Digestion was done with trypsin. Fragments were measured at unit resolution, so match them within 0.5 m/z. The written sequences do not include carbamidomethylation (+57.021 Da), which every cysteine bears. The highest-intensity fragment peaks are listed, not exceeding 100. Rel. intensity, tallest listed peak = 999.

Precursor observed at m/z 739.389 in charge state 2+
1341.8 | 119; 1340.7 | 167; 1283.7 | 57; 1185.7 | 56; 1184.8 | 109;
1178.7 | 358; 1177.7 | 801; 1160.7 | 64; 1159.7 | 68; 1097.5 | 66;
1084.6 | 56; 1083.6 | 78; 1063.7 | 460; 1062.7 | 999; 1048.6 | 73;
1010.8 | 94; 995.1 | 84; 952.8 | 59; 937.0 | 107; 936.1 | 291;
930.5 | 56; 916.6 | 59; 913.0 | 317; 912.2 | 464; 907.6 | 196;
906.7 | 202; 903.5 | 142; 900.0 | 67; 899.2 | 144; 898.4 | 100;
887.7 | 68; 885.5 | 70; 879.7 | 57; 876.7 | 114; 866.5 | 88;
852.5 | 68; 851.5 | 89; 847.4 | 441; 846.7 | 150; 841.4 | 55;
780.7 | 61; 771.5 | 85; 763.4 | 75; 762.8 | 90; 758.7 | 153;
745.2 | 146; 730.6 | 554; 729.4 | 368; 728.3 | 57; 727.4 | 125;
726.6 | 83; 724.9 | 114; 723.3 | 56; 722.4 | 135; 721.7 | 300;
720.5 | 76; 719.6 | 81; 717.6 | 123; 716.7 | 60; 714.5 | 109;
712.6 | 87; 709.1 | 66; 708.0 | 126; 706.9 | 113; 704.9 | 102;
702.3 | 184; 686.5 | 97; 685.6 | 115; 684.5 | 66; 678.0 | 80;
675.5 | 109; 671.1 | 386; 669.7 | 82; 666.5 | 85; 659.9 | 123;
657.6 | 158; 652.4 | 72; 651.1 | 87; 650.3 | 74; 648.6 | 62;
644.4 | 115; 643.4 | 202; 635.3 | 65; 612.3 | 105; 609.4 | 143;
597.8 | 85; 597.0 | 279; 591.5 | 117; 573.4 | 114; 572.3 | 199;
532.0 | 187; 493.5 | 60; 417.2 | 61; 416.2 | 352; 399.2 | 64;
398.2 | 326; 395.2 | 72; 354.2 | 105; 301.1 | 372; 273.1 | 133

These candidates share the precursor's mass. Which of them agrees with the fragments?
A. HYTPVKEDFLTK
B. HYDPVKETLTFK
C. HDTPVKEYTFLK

Final answer: B, HYDPVKETLTFK. The b and y ions that match come to 7 for A, 14 for B and 6 for C.

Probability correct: 0.99
Annotated peaks: 273.1 a2 | 301.1 b2 | 395.2 y3 | 398.2 b3-H2O | 416.2 b3 | 417.2 b3 isotope | 532.0 y9++ | 609.4 y5 | 612.3 b5 | 666.5 b11++ | 671.1 y11++ | 730.6 prec-H2O++ | 851.5 b7-H2O | 866.5 y7 | 1062.7 y9 | 1063.7 y9 isotope | 1083.6 b9 | 1084.6 b9 isotope | 1159.7 y10-H2O | 1177.7 y10 | 1178.7 y10 isotope | 1184.8 b10 | 1185.7 b10 isotope | 1340.7 y11 | 1341.8 y11 isotope